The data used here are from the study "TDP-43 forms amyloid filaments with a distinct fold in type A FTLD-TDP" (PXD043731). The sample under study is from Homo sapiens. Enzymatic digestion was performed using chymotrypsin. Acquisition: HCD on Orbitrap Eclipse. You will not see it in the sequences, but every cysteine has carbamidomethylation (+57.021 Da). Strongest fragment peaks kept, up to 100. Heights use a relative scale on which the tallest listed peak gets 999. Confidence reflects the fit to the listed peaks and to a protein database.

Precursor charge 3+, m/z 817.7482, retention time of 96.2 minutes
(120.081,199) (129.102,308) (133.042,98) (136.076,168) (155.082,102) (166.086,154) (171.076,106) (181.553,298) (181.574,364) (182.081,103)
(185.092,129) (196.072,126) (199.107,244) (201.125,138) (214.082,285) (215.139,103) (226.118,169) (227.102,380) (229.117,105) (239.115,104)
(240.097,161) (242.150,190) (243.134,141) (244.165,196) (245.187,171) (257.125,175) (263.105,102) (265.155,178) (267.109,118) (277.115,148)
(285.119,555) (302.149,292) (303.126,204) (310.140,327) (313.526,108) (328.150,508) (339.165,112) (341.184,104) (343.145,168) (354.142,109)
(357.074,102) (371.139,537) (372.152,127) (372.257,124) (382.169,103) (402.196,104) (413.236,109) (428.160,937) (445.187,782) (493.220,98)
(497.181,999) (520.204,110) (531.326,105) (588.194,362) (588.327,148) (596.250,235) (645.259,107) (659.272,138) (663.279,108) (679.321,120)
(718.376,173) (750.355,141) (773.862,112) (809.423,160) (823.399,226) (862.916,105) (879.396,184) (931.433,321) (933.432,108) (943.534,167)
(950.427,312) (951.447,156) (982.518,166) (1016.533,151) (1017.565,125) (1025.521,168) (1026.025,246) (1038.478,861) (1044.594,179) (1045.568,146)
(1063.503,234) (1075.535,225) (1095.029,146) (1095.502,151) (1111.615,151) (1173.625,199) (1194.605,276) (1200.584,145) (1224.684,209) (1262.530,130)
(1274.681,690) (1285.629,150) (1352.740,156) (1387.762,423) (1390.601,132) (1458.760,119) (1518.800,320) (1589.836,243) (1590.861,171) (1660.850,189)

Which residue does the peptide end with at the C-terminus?
K (lysine).

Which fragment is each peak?
129.102 y1-H2O | 214.082 b3-H2O | 244.165 y2 | 285.119 b4-H2O | 303.126 b4 | 372.257 y3 | 402.196 b5 | 588.327 y5 | 933.432 b12 | 943.534 y8 | 1016.533 y20-H2O^2 | 1025.521 y20^2 | 1026.025 y20^2 13C | 1044.594 y9 | 1173.625 y10 | 1274.681 y11 | 1387.762 y12 | 1518.800 y13 | 1589.836 y14 | 1660.850 y15

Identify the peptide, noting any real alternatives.
GSSAVSGGSTAAMITETIIETDKPK
Confidence: secure